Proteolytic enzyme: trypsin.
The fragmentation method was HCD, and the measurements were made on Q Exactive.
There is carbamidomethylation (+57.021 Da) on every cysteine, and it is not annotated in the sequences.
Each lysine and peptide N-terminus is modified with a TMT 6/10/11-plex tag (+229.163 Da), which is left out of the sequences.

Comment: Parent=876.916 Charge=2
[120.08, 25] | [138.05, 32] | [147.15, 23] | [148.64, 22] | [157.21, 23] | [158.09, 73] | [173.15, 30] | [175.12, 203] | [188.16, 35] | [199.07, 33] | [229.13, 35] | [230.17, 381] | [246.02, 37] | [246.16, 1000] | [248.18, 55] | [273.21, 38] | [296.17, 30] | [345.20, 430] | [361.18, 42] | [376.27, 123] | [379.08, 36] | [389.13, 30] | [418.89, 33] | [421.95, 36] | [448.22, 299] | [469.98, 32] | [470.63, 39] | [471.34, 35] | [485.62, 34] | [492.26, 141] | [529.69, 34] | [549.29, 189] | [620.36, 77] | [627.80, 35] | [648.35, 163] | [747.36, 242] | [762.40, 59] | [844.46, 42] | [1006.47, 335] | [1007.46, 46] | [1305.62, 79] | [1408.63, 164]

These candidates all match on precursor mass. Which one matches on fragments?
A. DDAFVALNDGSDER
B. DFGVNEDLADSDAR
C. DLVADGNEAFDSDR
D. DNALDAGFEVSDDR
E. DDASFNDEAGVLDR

Select B (DFGVNEDLADSDAR).

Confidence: very strong, 99%
Fragment ions: 246.16 y2, 345.20 b1, 230.17 whole tag, 1006.47 b7, 448.22 y4, 747.36 y7, 175.12 y1, 549.29 b3, 1408.63 y13, 648.35 b4, 492.26 b2, 1305.62 b10, 620.36 a4, 158.09 y1-NH3, 762.40 b5, 361.18 y3, 229.13 y2-NH3, 389.13 internal-ADSD, 120.08 Imm-F